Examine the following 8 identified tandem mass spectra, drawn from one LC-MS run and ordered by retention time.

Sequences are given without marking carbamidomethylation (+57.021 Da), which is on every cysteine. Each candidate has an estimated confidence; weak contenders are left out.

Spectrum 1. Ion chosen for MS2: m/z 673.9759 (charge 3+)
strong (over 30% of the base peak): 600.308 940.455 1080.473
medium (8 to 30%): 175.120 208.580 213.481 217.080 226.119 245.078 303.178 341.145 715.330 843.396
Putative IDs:
- DENTERTPHPQDPAEGAR	probable
Share of listed intensity explained: 93%
Annotated peaks:
y1	175.120
y3	303.178
y6	600.308
y7	715.330
y8	843.396
y9	940.455
b2	245.078
b9	1080.473
a2	217.080
PQ internal	226.119
PQD internal	341.145

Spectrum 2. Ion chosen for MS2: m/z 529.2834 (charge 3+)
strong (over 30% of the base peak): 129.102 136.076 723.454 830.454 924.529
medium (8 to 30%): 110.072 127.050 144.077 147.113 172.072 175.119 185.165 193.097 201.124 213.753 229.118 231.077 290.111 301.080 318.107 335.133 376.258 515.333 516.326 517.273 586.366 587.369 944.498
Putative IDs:
- NGYDLVNSPHITKK	probable
Share of listed intensity explained: 63%
Protein: Threonine--tRNA ligase (thrS, A0AAD3X8C7)
Annotated peaks:
y1	147.113
y3	376.258
y6	723.454
y8	924.529
b2	172.072
b3	335.133
y1-H2O	129.102
b3-NH3	318.107
a2	144.077
DL-CO internal	201.124
DL internal	229.118
immonium H	110.072
immonium Y	136.076

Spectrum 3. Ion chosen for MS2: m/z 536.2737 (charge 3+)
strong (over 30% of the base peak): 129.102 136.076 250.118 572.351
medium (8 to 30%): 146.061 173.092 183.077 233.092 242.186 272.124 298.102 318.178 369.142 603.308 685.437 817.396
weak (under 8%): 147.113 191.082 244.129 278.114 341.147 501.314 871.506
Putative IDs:
- NYDGVLKVDGEVGNK	probable
Share of listed intensity explained: 57%
Annotated peaks:
y1	147.113
y3	318.178
y6	603.308
b2	278.114
y1-H2O	129.102
y2-NH3	244.129
a2	250.118
DGV internal	272.124
immonium Y	136.076

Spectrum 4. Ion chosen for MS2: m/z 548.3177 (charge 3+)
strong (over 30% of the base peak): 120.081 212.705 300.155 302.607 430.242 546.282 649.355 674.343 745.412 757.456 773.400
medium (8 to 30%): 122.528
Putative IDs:
- RFGGQQVLAGEIIVR	probable
Share of listed intensity explained: 66%
Protein: 50S ribosomal protein L27 (rpmA, A0ACD4B9R4)
Annotated peaks:
y7	757.456
b5	546.282
b6	674.343
b7	773.400
a7	745.412
GEI internal	300.155
immonium F	120.081

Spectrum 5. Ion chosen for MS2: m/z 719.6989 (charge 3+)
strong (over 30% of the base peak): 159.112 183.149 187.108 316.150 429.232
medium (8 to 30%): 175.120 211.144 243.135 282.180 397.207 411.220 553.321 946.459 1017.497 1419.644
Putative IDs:
- SVELVPLADDTATEYGIAHR	probable
Share of listed intensity explained: 100%
Protein: Isoleucine--tRNA ligase (ileS, A0ACD4BAE7)
Annotated peaks:
y1	175.120
y5	553.321
y8	946.459
y9	1017.497
y13	1419.644
b2	187.108
b3	316.150
b4	429.232
b4-H2O	411.220
a2	159.112
PL-CO internal	183.149
PL internal	211.144
EL internal	243.135
PLA internal	282.180
PLAD internal	397.207

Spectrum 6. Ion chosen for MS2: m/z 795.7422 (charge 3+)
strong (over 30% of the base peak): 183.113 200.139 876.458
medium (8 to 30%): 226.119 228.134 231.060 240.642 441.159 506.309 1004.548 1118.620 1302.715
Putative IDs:
- QVDDYTFTIALNKPASDFALR	probable
Share of listed intensity explained: 73%
Annotated peaks:
y4	506.309
y8	876.458
y9	1004.548
y12	1302.715
b2	228.134
b4-NH3	441.159
a2	200.139
DD internal	231.060

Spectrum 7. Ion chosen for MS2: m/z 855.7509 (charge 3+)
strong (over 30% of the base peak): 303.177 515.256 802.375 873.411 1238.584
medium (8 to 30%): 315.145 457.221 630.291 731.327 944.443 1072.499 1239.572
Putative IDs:
- AGWAAEANPEIAGIAAGAAAATDPDQR	probable
Share of listed intensity explained: 97%
Annotated peaks:
y2	303.177
y4	515.256
y5	630.291
y6	731.327
y7	802.375
y8	873.411
y9	944.443
y11	1072.499
b3	315.145
b5	457.221
b13	1238.584

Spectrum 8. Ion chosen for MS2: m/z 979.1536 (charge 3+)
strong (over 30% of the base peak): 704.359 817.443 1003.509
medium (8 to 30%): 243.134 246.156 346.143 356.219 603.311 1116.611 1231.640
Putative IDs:
- IELAASSLDAQFESLEDLGELTEVEAR	probable
Share of listed intensity explained: 80%
Annotated peaks:
y2	246.156
y5	603.311
y6	704.359
y7	817.443
y9	1003.509
b2	243.134
b3	356.219

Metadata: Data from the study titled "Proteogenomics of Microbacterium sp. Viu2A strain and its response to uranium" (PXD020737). The sample originates from Microbacterium sp. Conditions of this sample: strain: Viu2A. Digestion protease: trypsin. Data acquired on Q Exactive HF.